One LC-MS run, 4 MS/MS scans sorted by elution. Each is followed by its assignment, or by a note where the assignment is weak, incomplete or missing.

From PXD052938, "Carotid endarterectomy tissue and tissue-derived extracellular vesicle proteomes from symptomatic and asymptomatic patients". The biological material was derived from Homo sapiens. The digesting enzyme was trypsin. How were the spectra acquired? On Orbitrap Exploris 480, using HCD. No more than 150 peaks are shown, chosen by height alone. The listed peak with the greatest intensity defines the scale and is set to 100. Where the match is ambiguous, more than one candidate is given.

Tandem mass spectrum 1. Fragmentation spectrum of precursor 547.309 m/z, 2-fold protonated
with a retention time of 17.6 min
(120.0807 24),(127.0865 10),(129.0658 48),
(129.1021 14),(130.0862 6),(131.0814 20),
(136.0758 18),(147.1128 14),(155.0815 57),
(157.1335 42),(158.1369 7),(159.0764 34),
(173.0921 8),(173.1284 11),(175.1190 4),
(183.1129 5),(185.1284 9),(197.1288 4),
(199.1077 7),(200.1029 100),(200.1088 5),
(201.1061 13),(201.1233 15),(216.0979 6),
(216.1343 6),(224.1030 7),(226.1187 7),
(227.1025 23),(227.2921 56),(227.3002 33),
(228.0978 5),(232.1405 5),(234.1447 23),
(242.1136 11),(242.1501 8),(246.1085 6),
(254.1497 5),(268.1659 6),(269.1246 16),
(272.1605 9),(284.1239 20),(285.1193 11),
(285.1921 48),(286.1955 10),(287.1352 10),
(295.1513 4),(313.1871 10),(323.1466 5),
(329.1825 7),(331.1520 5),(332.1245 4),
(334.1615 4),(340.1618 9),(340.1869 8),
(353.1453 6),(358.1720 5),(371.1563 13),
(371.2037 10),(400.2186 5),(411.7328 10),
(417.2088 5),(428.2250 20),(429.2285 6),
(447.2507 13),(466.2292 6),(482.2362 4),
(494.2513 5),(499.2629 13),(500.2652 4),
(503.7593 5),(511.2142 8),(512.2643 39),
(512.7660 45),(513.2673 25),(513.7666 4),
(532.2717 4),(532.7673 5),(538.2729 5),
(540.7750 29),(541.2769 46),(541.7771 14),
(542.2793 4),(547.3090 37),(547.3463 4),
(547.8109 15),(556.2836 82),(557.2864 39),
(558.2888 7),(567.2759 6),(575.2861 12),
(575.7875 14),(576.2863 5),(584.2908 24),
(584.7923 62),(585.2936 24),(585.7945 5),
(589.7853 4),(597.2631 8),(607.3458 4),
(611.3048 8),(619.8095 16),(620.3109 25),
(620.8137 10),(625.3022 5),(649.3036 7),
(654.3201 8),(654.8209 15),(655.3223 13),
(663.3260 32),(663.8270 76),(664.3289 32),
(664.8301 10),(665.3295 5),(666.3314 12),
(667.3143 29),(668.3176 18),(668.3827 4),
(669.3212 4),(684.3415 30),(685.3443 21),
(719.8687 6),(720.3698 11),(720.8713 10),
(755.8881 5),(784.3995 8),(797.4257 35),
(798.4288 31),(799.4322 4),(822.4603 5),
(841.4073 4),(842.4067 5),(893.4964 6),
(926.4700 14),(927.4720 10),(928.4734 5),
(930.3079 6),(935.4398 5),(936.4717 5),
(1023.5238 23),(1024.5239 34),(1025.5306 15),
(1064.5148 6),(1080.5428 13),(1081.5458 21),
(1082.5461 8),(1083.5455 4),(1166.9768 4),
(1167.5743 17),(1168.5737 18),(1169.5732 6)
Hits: no peptide assigned
Measured neutral mass: 1092.603 Da

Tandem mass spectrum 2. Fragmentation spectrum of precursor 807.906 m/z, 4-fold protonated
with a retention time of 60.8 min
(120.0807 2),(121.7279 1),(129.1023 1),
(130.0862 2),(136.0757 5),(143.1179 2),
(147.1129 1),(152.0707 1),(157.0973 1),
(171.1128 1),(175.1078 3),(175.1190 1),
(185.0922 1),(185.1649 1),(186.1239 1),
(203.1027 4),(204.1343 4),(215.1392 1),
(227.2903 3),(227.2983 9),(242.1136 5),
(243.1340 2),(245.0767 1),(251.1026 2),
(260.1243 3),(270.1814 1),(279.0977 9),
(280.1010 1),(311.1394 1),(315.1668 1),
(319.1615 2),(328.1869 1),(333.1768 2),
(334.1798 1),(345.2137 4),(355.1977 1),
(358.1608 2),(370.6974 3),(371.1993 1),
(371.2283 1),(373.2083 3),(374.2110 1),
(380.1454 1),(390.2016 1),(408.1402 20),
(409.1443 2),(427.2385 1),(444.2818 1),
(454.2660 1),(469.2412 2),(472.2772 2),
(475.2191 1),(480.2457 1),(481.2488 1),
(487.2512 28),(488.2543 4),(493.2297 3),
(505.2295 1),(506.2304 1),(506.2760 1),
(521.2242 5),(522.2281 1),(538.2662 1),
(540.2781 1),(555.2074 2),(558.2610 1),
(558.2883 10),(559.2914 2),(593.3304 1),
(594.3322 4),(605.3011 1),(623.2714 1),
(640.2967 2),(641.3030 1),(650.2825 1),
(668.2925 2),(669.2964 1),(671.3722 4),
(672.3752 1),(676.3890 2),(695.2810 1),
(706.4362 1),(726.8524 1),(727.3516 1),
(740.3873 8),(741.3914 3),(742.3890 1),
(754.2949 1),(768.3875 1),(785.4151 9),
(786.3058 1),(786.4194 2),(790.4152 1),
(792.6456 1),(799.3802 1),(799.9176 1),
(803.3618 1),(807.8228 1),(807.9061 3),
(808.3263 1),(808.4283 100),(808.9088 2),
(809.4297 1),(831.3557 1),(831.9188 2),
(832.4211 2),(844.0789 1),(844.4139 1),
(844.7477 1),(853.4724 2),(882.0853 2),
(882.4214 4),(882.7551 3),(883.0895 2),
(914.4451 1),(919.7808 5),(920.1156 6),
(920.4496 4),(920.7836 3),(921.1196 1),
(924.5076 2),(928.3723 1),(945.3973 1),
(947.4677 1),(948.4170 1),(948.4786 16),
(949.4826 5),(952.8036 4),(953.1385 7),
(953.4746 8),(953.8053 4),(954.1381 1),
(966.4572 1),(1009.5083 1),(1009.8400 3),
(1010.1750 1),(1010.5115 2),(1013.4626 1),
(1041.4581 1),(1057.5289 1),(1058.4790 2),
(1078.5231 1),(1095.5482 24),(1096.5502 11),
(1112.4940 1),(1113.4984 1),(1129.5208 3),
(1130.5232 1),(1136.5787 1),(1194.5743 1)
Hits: not identified
Measured neutral mass: 3227.595 Da

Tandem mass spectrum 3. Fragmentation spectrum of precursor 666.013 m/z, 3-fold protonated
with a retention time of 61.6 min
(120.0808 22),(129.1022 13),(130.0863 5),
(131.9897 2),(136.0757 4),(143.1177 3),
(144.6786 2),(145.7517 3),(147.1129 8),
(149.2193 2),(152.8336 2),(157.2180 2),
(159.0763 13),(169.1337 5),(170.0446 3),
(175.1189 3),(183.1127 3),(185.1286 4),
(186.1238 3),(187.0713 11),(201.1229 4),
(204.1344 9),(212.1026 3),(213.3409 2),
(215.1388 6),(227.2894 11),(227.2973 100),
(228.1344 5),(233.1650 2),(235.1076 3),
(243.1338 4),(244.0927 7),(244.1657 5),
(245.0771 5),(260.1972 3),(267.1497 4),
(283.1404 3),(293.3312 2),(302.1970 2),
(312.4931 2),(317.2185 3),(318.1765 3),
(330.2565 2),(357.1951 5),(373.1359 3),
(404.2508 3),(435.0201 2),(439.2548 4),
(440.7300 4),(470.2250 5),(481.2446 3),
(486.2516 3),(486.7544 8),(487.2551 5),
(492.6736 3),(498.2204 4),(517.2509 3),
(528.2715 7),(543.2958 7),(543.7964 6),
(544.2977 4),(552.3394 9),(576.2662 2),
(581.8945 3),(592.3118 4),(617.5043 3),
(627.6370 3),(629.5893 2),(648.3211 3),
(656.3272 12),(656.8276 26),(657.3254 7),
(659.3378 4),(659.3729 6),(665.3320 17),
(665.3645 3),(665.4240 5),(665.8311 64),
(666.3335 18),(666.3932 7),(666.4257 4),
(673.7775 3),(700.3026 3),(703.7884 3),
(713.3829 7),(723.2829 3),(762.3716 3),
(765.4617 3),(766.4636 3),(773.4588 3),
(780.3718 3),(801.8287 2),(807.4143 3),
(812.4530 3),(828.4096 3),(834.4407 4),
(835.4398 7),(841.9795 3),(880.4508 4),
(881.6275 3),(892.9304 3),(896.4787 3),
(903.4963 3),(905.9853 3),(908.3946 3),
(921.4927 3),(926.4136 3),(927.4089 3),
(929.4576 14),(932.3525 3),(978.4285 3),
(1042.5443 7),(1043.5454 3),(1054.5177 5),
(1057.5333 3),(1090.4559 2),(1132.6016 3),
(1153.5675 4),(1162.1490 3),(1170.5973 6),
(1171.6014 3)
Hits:
1. DAGEGLLAVQITDPEGK[Carboxymethyl]PK (moderate)
Measured neutral mass: 1995.017 Da
Assigned peaks: y1-H2O = 129.1022, y1-NH3 = 130.0863, y1 = 147.1129, a2 = 159.0763, b2 = 187.0713, b3 = 244.0927, y2 = 244.1657, y6^2 = 357.1951, b4 = 373.1359, int PEGK[Carboxymethyl] = 470.2250, b7 = 656.3272, b7 13C = 657.3254, y6 = 713.3829, y15^2 = 812.4530, y7 = 828.4096, y17-H2O^2 = 896.4787, y8 = 929.4576, y9 = 1042.5443, y9 13C = 1043.5454, y10-NH3 = 1153.5675, y10 = 1170.5973, y10 13C = 1171.6014

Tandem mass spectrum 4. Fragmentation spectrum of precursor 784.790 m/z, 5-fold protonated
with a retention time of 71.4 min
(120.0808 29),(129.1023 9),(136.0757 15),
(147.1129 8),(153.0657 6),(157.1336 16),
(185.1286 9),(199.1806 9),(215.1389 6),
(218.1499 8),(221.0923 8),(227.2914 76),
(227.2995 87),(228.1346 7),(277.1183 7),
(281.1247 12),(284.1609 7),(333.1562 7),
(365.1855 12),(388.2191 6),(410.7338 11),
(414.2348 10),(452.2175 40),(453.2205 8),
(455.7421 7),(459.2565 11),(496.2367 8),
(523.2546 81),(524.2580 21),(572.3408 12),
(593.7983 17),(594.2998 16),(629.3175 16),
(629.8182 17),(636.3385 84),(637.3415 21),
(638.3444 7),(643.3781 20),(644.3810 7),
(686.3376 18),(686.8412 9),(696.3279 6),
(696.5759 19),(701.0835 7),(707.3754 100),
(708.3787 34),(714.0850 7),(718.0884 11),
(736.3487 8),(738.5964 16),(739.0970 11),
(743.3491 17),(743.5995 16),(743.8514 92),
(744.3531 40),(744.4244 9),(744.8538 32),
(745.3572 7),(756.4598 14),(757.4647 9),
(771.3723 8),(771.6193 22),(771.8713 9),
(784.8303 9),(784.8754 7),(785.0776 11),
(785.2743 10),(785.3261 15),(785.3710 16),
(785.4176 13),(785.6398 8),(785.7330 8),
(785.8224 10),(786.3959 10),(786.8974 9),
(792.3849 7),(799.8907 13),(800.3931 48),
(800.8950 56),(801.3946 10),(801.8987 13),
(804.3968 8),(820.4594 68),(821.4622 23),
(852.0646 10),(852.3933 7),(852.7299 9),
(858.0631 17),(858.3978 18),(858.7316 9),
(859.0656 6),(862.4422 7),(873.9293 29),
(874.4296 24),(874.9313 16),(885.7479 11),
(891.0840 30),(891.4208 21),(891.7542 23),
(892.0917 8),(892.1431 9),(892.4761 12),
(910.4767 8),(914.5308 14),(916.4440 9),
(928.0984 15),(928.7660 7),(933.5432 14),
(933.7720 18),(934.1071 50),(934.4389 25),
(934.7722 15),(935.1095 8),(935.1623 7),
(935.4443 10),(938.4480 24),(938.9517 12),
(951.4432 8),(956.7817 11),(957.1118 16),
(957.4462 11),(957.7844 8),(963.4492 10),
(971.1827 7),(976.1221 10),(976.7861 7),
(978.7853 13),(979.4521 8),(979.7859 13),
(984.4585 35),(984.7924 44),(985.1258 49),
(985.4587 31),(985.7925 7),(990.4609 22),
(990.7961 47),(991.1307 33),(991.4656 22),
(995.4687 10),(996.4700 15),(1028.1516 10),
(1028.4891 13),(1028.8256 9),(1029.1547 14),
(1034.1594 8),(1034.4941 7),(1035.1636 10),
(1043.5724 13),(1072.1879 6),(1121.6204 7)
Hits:
1. YGVKPHDIFEANDLFENTN[Deamidated]HTQVQSTLLALASM[Oxidation]AK (low)
2. YGVKPHDIFEANDLFENTNHTQ[Deamidated]VQSTLLALASM[Oxidation]AK (very low)
3. YGVKPHDIFEANDLFENTNHTQVQ[Deamidated]STLLALASM[Oxidation]AK (very low)
4. YGVKPHDIFEANDLFEN[Deamidated]TNHTQVQSTLLALASM[Oxidation]AK (very low)
The doubt is over which residue is modified.
From protein: Calponin-1 (CNN1, P51911)
Species: Homo sapiens
Measured neutral mass: 3918.914 Da
Assigned peaks for the leading candidate: imm. F = 120.0808, y1-H2O = 129.1023, imm. Y = 136.0757, y1 = 147.1129, int LA-CO = 157.1336, int LA = 185.1286, int TL = 215.1389, y2 = 218.1499, b2 = 221.0923, int QV = 228.1346, int FE = 277.1183, y3 = 365.1855, y4-CH4SO = 388.2191, y8^2 = 410.7338, y4 = 452.2175, y4 13C = 453.2205, b8^2 = 455.7421, y5-CH4SO = 459.2565, b13^3 = 496.2367, y5 = 523.2546, y5 13C = 524.2580, y6-CH4SO = 572.3408, b10^2 = 593.7983, b10^2 13C = 594.2998, b11^2 = 629.3175, b11^2 13C = 629.8182, y6 = 636.3385, y6 13C = 637.3415, y6 13C2 = 638.3444, y7-CH4SO = 643.3781, y7-CH4SO 13C = 644.3810, b12^2 = 686.3376, b12^2 13C = 686.8412, y7 = 707.3754, y7 13C = 708.3787, b13^2 = 743.8514, b13^2 13C = 744.3531, b13^2 13C2 = 744.8538, b13^2 13C3 = 745.3572, y8-CH4SO = 756.4598, y8-CH4SO 13C = 757.4647, b14^2 = 800.3931, b14^2 13C = 800.8950, b14^2 13C2 = 801.3946, b14^2 13C3 = 801.8987, y8 = 820.4594, y8 13C = 821.4622, b22^3 = 858.0631, b22^3 13C = 858.3978, b22^3 13C2 = 858.7316, b22^3 13C3 = 859.0656, b15^2 = 873.9293, b15^2 13C = 874.4296, b15^2 13C2 = 874.9313, b23^3 = 891.0840, b23^3 13C = 891.4208, b23^3 13C2 = 891.7542, b23^3 13C3 = 892.0917, b8 = 910.4767, y9 = 933.5432, b24^3 = 933.7720, b24^3 13C = 934.1071, b24^3 13C2 = 934.4389, b24^3 13C3 = 934.7722, b16^2 = 938.4480, b16^2 13C = 938.9517, b17^2 = 995.4687, b26^3 = 996.4700, b27^3 = 1034.1594, b27^3 13C = 1034.4941, y11 = 1121.6204